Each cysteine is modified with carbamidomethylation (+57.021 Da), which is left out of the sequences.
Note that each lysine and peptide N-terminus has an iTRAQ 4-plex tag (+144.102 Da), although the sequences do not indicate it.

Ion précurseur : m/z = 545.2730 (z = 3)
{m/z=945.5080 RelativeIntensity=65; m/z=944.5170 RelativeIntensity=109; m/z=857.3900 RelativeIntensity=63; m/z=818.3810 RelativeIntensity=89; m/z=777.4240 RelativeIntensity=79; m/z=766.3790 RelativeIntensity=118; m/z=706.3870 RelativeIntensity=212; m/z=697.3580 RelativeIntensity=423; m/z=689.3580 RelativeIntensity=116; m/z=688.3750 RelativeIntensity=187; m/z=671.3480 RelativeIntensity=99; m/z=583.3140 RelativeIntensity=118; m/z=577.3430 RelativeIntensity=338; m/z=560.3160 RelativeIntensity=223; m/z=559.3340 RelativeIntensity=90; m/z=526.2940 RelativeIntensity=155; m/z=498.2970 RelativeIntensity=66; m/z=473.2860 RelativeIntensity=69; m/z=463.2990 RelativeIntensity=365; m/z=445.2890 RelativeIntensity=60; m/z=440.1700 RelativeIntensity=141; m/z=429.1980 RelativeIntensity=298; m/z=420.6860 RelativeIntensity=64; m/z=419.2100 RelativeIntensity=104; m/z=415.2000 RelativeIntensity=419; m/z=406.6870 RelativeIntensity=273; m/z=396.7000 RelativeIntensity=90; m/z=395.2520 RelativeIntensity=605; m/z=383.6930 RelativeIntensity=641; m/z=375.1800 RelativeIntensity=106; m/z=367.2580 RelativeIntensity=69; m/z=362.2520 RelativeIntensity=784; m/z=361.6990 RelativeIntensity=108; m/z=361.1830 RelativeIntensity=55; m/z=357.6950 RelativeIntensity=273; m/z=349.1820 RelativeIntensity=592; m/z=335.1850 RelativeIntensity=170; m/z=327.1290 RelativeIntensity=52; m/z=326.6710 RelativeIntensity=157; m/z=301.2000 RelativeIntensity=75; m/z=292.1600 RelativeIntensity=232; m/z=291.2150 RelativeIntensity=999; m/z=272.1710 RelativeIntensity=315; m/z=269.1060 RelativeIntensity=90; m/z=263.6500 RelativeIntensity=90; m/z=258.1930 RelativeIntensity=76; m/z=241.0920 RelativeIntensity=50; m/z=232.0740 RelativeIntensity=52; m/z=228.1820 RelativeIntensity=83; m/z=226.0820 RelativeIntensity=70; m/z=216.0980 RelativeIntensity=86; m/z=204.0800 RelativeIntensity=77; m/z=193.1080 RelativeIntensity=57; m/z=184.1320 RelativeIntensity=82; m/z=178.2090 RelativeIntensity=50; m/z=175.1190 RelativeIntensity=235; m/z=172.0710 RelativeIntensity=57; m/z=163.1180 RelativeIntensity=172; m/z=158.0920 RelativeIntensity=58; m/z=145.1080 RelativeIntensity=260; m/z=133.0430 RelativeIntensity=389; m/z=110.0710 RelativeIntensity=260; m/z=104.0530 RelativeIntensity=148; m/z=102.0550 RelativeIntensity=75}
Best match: IHMGNCAENTAK
Assignment confidence: 99%
PTMs: only the fixed ones
Molecular formula: C61[13C]6H112N20[15N]2O21S2
Mass error: +1.0 ppm
Explained intensity: 65%
Cleavages seen: 11 of 11
Species: Mus musculus
Assignments:
m/z 102.0550: E immonium
m/z 104.0530: M immonium
m/z 110.0710: H immonium
m/z 133.0430: C(cam) immonium
m/z 145.1080: tag ion
m/z 172.0710: int GN
m/z 204.0800: int CA-CO
m/z 216.0980: int NT
m/z 232.0740: int CA
m/z 258.1930: b1
m/z 263.6500: b3++
m/z 269.1060: int HM
m/z 291.2150: y1
m/z 292.1600: b4++
m/z 349.1820: b5++
m/z 362.2520: y2
m/z 367.2580: a2
m/z 395.2520: b2
m/z 420.6860: b6-NH3++
m/z 429.1980: b6++
m/z 440.1700: int HMGN
m/z 445.2890: y3-H2O
m/z 463.2990: y3
m/z 498.2970: a3
m/z 526.2940: b3
m/z 559.3340: y4-H2O
m/z 560.3160: y4-NH3
m/z 577.3430: y4
m/z 583.3140: b4
m/z 688.3750: y5-H2O
m/z 689.3580: y5-NH3
m/z 697.3580: b5
m/z 706.3870: y5
m/z 777.4240: y6
m/z 857.3900: b6

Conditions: Biological source: Mus musculus. Conditions of this sample: material: sperm; itraq mix: Cmtm4 knockout and wild type. The protein sample was treated with trypsin for digestion. Acquired on Q Exactive.